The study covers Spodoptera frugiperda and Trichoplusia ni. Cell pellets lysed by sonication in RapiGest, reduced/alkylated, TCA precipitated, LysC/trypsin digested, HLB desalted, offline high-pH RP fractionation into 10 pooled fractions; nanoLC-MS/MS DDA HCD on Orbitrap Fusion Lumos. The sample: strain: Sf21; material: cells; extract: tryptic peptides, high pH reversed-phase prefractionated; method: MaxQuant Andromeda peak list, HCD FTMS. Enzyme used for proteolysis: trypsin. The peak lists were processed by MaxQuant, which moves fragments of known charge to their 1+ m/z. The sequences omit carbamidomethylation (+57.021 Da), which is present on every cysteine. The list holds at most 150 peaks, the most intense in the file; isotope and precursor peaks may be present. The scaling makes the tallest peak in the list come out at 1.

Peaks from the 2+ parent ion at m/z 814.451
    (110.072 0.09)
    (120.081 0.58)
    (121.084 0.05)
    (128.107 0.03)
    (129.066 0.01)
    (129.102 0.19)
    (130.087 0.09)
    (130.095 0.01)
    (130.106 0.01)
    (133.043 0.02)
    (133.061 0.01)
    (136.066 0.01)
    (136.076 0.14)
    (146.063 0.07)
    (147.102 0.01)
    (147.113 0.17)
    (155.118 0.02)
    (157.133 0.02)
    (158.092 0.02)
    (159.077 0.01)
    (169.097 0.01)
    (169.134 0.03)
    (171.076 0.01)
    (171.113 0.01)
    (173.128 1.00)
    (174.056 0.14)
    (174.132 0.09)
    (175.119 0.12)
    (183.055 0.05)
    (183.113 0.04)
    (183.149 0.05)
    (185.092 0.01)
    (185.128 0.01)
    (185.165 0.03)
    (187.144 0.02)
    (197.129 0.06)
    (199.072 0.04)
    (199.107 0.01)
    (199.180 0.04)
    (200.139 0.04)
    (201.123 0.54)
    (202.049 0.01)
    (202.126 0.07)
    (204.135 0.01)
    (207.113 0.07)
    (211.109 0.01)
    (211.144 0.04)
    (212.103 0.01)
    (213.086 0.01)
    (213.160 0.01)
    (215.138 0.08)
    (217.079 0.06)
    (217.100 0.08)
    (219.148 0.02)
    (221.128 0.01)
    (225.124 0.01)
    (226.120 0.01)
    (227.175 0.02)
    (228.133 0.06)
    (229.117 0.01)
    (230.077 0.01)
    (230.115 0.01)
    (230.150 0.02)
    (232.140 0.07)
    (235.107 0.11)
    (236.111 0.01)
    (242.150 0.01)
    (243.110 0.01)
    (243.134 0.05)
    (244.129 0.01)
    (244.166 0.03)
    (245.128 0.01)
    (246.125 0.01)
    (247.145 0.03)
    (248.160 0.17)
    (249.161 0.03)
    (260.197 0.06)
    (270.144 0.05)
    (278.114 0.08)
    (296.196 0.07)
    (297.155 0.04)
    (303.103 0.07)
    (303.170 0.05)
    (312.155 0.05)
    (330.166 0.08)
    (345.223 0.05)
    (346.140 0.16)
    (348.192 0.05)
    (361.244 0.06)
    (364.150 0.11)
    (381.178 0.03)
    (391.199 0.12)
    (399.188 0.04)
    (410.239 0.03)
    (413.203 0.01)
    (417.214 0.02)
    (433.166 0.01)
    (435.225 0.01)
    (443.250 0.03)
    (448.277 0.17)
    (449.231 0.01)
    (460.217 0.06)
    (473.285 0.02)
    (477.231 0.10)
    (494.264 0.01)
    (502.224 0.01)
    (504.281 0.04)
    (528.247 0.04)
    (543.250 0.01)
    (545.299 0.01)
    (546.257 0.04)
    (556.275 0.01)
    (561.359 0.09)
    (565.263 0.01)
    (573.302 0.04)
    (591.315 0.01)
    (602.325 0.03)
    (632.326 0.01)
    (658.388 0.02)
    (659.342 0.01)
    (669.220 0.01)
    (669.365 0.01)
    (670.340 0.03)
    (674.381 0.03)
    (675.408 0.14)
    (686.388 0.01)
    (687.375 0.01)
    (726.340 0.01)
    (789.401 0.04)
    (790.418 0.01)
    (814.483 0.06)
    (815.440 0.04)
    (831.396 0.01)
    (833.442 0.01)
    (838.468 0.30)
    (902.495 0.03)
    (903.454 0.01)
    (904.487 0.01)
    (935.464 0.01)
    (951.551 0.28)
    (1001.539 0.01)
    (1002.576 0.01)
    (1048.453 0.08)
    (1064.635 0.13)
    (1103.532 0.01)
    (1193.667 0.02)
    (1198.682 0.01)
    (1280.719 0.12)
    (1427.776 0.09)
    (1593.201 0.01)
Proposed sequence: TVFSEILYNLSITK
P(correct): 99%
Modified residues: none
Elemental formula: C76H122N16O23
Intensity explained: 70%
From protein: EKC/KEOPS complex subunit Tprkb (LOC118264500, A0A9R0EGM5)
Taxon: Spodoptera frugiperda
Measured neutral mass: 1626.887 Da
Stretches of unproven order: T1-V2
What each peak is: 147.113: y(1), 248.160: y(2), 361.244: y(3), 448.277: y(4), 561.359: y(5), 675.408: y(6), 838.468: y(7), 951.551: y(8), 1064.635: y(9), 1193.667: y(10), 1280.719: y(11), 1427.776: y(12), 201.123: b(2), 348.192: b(3), 435.225: b(4), 129.102: y(1)-18, 130.087: y(1)-17, 230.150: y(2)-18, 183.113: b(2)-18, 417.214: b(4)-18, 546.257: b(5)-18, 659.342: b(6)-18, 173.128: a(2), 187.144: int IT-28, 197.129: int IT-18, 199.180: int IL-28, 200.139: int NL-28, 207.113: int FS-28, 215.138: int IT, 219.148: int VF-28, 225.124: int EI-18, 227.175: int IL, 228.133: int NL, 235.107: int FS, 243.134: int EI, 247.145: int VF, 278.114: int YN, 312.155: int SEI-18, 330.166: int SEI, 346.140: int FSE-18, 364.150: int FSE, 391.199: int LYN, 443.250: int SEIL, 477.231: int FSEI, 504.281: int ILYN, 120.081: Imm-F, 136.076: Imm-Y, 121.084: Imm-F isotope, 130.106: y(1)-18 isotope, 174.132: a(2) isotope, 202.126: b(2) isotope, 236.111: int FS isotope, 249.161: y(2) isotope